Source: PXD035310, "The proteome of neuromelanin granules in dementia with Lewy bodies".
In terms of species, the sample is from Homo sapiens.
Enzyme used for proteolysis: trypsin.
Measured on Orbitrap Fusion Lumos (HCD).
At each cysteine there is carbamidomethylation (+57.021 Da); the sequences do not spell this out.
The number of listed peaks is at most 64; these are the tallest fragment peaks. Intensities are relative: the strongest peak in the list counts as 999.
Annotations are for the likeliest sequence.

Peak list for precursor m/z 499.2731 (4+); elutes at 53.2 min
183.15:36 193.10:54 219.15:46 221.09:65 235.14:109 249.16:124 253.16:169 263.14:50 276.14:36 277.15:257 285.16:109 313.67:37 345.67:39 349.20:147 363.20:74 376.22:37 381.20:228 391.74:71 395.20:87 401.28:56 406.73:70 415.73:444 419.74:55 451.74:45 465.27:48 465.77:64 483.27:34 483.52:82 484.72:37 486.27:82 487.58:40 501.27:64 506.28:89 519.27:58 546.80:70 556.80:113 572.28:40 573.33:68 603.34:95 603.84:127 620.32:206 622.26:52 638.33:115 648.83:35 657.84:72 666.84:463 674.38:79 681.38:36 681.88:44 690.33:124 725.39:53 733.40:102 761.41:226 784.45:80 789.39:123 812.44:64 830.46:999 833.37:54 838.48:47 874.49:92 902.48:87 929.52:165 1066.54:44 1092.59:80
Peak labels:
519.27 → y4
620.32 → y5
733.40 → y6
830.46 → y7
415.73 → y7++
929.52 → y8
465.27 → y8++
1092.59 → y9
546.80 → y9++
603.34 → y10++
681.38 → y12++
276.14 → b2
486.27 → b4
690.33 → b6
345.67 → b6++
789.39 → b7
395.20 → b7++
902.48 → b8
451.74 → b8++
812.44 → y7-H2O
406.73 → y7-H2O++
725.39 → b7-CH4SO
838.48 → b8-CH4SO
483.27 → parent-CH4SO++++
235.14 → int(YV-CO)
249.16 → int(IY-CO)
263.14 → int(YV)
277.15 → int(IY)
376.22 → int(VIY)
603.84 → y10++ 13C
681.88 → y12++ 13C
ID: M[Oxidation]KPLM[Oxidation]GVIYVPLTDKEK
Match confidence: very strong, 99%
Mods: oxidation on M1 and oxidation on M5
Elemental formula: C90H152N20O26S2
Precursor error: +0.2 ppm
Bond coverage: 11 of 16
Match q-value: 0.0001
From protein: Protein-L-isoaspartate(D-aspartate) O-methyltransferase (PCMT1, P22061)
Organism: Homo sapiens